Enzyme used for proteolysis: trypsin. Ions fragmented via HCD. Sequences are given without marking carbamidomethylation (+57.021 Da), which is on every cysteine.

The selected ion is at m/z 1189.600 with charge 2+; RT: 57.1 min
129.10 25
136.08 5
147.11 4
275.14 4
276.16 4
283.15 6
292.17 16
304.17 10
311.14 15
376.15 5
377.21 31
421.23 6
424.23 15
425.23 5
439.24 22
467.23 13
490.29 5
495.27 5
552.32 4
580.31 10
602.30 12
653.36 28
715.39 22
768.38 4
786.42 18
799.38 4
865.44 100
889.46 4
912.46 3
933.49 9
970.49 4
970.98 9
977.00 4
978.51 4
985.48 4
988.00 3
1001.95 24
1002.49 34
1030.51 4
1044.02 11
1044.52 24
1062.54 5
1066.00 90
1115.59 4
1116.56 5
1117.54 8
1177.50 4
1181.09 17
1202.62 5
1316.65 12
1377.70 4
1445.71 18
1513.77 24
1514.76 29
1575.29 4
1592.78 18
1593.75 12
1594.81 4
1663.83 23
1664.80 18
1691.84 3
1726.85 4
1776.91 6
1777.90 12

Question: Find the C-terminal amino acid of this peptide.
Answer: Lysine, K.

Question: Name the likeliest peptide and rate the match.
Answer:
1. YKFYLAFENSLHPDYITEK [very high, 99%]

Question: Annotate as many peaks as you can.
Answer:
m/z 147.11: y1
m/z 276.16: y2
m/z 377.21: y3
m/z 490.29: y4
m/z 653.36: y5
m/z 768.38: y6
m/z 865.44: y7
m/z 1002.49: y8
m/z 1115.59: y9
m/z 1202.62: y10
m/z 1316.65: y11
m/z 1445.71: y12
m/z 1592.78: y13
m/z 1663.83: y14
m/z 1776.91: y15
m/z 970.49: y16++
m/z 1044.02: y17++
m/z 292.17: b2
m/z 439.24: b3
m/z 602.30: b4
m/z 715.39: b5
m/z 786.42: b6
m/z 933.49: b7
m/z 1062.54: b8
m/z 1513.77: b12
m/z 1116.56: b18++
m/z 129.10: y1-H2O
m/z 985.48: y8-NH3
m/z 275.14: b2-NH3
m/z 421.23: b3-H2O
m/z 1044.52: b8-H2O
m/z 1181.09: parent-NH3++
m/z 283.15: int FY-CO
m/z 311.14: int FY
m/z 376.15: int PDY
m/z 424.23: int FYL
m/z 495.27: int FYLA
m/z 552.32: int KFYL
m/z 136.08: imm. Y
m/z 970.98: y16++ iso1
m/z 1514.76: b12 iso1
m/z 1777.90: y15 iso1

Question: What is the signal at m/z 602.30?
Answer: The ion b4 gives the peak at m/z 602.30; it corresponds to the first 4 residues (YKFY), charge 1+.

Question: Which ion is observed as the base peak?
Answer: What appears at m/z 865.44 is y7, namely the last 7 residues (PDYITEK), charge 1+.

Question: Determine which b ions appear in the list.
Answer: b2, b3, b4, b5, b6, b7, b8, b12 and b18.